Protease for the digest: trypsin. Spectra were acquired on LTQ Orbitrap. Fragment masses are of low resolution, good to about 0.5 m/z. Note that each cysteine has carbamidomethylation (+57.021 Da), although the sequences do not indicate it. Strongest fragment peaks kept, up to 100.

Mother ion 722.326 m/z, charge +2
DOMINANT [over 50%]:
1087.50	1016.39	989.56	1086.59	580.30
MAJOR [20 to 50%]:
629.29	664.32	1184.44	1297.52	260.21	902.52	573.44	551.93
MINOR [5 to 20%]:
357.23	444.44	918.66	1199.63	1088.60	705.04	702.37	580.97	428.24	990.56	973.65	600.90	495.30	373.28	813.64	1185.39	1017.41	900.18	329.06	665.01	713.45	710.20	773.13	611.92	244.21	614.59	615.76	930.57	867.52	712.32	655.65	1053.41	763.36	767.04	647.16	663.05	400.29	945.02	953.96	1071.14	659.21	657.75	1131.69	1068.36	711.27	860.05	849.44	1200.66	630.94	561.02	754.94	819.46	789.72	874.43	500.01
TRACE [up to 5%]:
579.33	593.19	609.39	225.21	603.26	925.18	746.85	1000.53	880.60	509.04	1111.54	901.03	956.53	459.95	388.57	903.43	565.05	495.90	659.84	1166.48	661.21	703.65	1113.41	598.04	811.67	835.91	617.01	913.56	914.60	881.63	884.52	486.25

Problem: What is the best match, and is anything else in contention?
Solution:
1. DAGLAS[Phospho]M[Oxidation]EEAILK, probability 99%

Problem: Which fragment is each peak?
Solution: [(1087.50, "y9"), (1016.39, "y8"), (989.56, "y9-98"), (1086.59, "b11-98"), (580.30, "y11-98^2+"), (629.29, "y11^2+"), (1184.44, "b11"), (1297.52, "b12"), (260.21, "y2"), (573.44, "y5"), (551.93, "y10-98^2+"), (357.23, "b4"), (444.44, "y4"), (1199.63, "b12-98"), (1088.60, "y9 isotope"), (702.37, "y6"), (428.24, "b5"), (990.56, "y9-98 isotope"), (600.90, "y10^2+"), (495.30, "y9-98^2+"), (373.28, "y3"), (1185.39, "b11 isotope"), (1017.41, "y8 isotope"), (665.01, "y12^2+"), (713.45, "p-18^2+"), (244.21, "b3"), (1053.41, "b10-18"), (400.29, "a5"), (849.44, "y7"), (1166.48, "b11-18")]

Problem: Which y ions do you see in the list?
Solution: y2, y3, y4, y5, y6, y7, y8, y9, y10, y11 and y12.

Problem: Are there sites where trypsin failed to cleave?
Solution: Missed sites: 0.

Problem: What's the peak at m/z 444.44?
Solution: You are looking at y4 at m/z 444.44, which corresponds to the last 4 residues (AILK), charge 1+.

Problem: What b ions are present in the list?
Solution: b3, b4, b5, b11 and b12.